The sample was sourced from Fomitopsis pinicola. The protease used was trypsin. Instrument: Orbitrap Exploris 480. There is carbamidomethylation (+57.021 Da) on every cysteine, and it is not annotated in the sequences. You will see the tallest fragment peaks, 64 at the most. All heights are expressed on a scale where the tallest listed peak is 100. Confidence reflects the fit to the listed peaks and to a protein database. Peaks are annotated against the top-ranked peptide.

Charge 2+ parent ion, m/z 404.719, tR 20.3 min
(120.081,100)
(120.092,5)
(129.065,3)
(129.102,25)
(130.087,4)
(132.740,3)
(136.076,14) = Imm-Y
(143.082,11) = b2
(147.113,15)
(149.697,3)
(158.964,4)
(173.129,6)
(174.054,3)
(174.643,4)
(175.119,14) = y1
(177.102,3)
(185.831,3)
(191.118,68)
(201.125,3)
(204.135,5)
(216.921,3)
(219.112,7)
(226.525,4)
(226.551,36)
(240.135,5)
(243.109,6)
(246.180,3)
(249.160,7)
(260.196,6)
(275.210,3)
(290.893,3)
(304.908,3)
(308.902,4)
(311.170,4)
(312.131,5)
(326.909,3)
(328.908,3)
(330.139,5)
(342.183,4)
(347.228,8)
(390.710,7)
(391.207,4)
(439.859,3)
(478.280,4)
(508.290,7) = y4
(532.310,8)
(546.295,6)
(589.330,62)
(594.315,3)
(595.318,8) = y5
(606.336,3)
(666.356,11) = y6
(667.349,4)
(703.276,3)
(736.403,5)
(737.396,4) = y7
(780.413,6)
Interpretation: AAASYGLR - 90%
Mods: none; Molecular formula: C35H57N11O11; Theoretical neutral mass: 807.4239 Da; Bonds covered: 5 of 7; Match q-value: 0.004; Precursor neutral mass: 807.423 Da